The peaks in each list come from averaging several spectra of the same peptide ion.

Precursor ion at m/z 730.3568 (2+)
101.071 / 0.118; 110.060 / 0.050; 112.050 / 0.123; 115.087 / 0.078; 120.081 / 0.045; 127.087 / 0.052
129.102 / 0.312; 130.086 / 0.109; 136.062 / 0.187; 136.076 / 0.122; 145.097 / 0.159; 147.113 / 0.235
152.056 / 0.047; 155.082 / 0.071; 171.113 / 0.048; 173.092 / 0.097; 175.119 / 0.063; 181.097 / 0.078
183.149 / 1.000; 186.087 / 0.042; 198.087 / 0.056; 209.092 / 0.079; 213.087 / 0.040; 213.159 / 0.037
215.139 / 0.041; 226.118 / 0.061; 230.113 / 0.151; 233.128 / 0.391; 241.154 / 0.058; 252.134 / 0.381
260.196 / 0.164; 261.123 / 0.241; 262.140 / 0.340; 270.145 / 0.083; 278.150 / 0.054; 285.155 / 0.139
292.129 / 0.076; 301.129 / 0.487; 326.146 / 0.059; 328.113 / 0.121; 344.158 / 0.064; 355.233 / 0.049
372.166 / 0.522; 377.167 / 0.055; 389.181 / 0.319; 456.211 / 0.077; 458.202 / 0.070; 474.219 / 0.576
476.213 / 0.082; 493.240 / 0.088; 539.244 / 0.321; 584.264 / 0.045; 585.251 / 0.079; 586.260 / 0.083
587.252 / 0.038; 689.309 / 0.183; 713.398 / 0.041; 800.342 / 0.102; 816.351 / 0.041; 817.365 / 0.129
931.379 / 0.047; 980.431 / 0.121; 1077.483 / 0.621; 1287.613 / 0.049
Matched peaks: imm. Q 101.071, y1-H2O 129.102, y1-NH3 130.086, imm. Y 136.076, a2 145.097, y1 147.113, b2-H2O 155.082, b2 173.092, internal-PD 213.087, internal-QP 226.118, internal-PY-CO 233.128, b3-H2O 252.134, internal-PY 261.123, y2 262.140, b3 270.145, internal-YQ 292.129, internal-QSQ-H2O 326.146, internal-PDD 328.113, internal-QSQ 344.158, y3 377.167, internal-PYQ 389.181, y4-H2O 456.211, y4 474.219, internal-PYQS 476.213, y9++ 539.244, y5-H2O 584.264, y5-NH3 585.251, y6 689.309, y7-NH3 800.342, y7 817.365, y8 980.431, y9 1077.483, y11 1287.613
Proposed peptide: ATPLPYQSQPDDK (0.99)
Modifications: none | Elemental formula: C64H98N16O23 | Theoretical neutral mass: 1458.6991 Da | Matched intensity: 59% | Backbone bonds with an ion: 10 of 12

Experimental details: Sample: Escherichia coli. Frag. method: HCD.